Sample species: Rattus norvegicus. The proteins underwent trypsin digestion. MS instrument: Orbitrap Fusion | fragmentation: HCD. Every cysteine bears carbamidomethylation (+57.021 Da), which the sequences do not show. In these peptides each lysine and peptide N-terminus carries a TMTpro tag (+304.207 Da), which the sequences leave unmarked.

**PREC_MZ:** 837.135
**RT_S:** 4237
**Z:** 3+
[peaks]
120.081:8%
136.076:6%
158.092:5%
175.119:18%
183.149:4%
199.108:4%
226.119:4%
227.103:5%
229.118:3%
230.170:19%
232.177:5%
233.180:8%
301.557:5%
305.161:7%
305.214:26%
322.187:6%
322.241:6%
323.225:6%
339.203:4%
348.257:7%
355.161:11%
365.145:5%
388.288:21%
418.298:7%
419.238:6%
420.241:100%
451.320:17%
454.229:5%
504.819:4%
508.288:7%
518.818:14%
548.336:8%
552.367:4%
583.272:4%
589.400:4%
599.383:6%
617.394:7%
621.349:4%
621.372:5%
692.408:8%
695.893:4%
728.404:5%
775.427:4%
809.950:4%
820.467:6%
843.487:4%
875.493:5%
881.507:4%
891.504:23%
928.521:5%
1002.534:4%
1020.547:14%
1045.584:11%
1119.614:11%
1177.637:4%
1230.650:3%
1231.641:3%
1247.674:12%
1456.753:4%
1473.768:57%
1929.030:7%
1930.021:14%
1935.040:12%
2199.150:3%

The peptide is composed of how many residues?
Number of residues: 17.

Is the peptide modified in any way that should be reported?
No, nothing to report.

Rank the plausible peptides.
1. DPSKPEQVEAQALSVFR [almost certain, 99%]

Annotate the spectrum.
120.081 Imm-F
158.092 y1-NH3
175.119 y1
199.108 int. PE-CO
227.103 int. PE
229.118 int. VE
305.161 y2-NH3
305.214 cleaved tag
322.187 y2
355.161 int. PEQ
420.241 b1
454.229 int. PEQV
508.288 y4
518.818 b4 2+
583.272 int. PEQVE
599.383 int. PSK-H2O
617.394 int. PSK
621.372 y5
692.408 y6
695.893 b7 2+
809.950 b9 2+
820.467 y7
843.487 int. PSKPE
891.504 y8
1002.534 y9-H2O
1020.547 y9
1045.584 y16 2+
1119.614 y10
1230.650 y11-NH3
1247.674 y11
1456.753 y13-NH3
1473.768 y13

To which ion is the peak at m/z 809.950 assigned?
The ion at m/z 809.950 is b9 2+, corresponding to the first 9 residues (DPSKPEQVE), charge 2+.

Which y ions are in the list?
y1, y2, y4, y5, y6, y7, y8, y9, y10, y11, y13 and y16.

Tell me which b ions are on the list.
b1, b4, b7 and b9.

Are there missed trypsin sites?
None.